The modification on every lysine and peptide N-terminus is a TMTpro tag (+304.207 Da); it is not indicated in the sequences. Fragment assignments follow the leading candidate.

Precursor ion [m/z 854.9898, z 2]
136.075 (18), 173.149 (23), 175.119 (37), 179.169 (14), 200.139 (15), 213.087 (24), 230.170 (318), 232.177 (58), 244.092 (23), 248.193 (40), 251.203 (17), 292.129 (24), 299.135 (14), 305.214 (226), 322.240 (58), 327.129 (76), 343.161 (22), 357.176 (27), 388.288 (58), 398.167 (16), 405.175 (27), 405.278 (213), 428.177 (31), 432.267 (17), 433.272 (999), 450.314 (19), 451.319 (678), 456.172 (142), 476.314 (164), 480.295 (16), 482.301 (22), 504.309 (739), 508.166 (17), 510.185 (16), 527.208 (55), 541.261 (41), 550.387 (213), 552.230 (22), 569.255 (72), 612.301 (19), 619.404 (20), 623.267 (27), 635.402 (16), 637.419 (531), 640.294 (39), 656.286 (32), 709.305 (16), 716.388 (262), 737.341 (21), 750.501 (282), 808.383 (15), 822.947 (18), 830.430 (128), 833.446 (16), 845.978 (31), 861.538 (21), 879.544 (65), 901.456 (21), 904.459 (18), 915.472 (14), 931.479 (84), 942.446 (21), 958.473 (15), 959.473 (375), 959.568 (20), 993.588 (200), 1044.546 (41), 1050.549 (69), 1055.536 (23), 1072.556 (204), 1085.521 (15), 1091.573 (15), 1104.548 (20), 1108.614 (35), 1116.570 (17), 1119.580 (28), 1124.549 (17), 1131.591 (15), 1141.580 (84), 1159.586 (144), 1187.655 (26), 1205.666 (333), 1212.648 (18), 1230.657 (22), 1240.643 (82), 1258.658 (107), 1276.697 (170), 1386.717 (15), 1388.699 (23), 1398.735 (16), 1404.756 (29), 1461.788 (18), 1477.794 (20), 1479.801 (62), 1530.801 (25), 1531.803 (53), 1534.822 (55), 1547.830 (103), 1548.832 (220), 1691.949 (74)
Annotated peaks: 213.087: PD internal | 244.092: NE internal | 305.214: cleaved tag | 327.129: PDN internal | 357.176: NEI internal | 398.167: APDN internal | 405.278: a1 | 433.272: b1 | 451.319: y1 | 456.172: PDNE internal | 476.314: a2 | 504.309: b2 | 550.387: y2 | 569.255: PDNEI internal | 619.404: y3-H2O | 637.419: y3 | 656.286: PDNEIS internal | 716.388: b4 | 750.501: y4 | 830.430: b5 | 845.978: p-H2O²⁺ | 861.538: y5-H2O | 879.544: y5 | 931.479: a6 | 942.446: b6-NH3 | 959.473: b6 | 993.588: y6 | 1055.536: b7-NH3 | 1072.556: b7 | 1108.614: y7 | 1131.591: a8 | 1141.580: b8-H2O | 1159.586: b8 | 1187.655: y8-H2O | 1205.666: y8 | 1230.657: a9 | 1240.643: b9-H2O | 1258.658: b9 | 1276.697: y9
Sequences that fit: {"QAPDNEISVK": "secure"}
Modified residues: only the fixed ones
Backbone bonds with an ion: 9 of 9
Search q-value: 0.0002
Protein: Cell growth-regulating nucleolar protein (Lyar, Q08288)
Location: 330-339
Organism: Mus musculus
Neutral mass: 1707.965 Da

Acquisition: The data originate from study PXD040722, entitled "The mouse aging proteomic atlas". Derived from Mus musculus. Sample details: strain: C57BL/6J; genotype: wild type; mixed in run: ages 6, 15, 24 and 30 months. Digestion: trypsin. Data were collected on Orbitrap Fusion Lumos.